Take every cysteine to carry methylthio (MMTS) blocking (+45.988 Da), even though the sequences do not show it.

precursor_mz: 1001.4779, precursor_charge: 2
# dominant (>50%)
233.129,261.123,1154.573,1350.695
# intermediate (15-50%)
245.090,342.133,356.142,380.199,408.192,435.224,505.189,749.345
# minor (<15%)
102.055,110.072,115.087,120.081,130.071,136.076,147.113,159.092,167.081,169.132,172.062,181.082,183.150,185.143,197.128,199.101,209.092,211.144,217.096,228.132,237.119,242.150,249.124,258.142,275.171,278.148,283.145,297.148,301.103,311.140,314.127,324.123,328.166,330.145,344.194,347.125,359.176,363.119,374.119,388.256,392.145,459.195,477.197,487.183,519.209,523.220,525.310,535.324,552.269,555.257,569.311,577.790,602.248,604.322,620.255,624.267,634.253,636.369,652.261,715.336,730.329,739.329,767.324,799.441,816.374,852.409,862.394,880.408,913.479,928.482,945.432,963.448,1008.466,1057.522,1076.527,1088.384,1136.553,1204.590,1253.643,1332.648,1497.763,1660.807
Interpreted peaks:
102.055,imm. E
120.081,imm. F
136.076,imm. Y
147.113,y_1+
169.132,internal PV-CO
197.128,internal PV
233.129,internal PY-CO
242.150,internal IQ
249.124,internal TF
258.142,y_2-NH3+
261.123,internal PY
275.171,y_2+
283.145,internal YF-CO
311.140,internal YF
324.123,b_3-H2O+
342.133,b_3+
344.194,internal FPV
388.256,y_3+
408.192,internal PYF
477.197,a_4+
487.183,b_4-H2O+
505.189,b_4+
519.209,internal PEEY
535.324,y_4+
552.269,internal PVPEE
577.790,y_9++
620.255,internal PEEYT
624.267,a_5+
634.253,b_5-H2O+
636.369,y_5+
652.261,b_5+
767.324,internal PEEYTF
799.441,y_6+
928.482,y_7+
945.432,b_8+
1057.522,y_8+
1136.553,y_9-H2O+
1154.573,y_9+
1253.643,y_10+
1350.695,y_11+
1497.763,y_12+
Candidate: DEPYFPVPEEYTFIQK
Match confidence: 99%
Molecular formula: C96H132N18O29
Monoisotopic mass: 2000.9408 Da
Precursor error: +0.2 ppm
Intensity explained: 67%
Bond coverage: 13 of 15
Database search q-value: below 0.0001
Protein: Heterogeneous nuclear ribonucleoprotein U (HNRNPU, A0A8V0XYP5)
Position in protein: 479-494
Taxon: Gallus gallus

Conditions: Organism: Gallus gallus. Experimental condition: strain: specific-pathogen-free White Leghorn; material: spleen; time: 4 days post-infection. The digest was prepared with trypsin. Analysis was carried out on Q Exactive.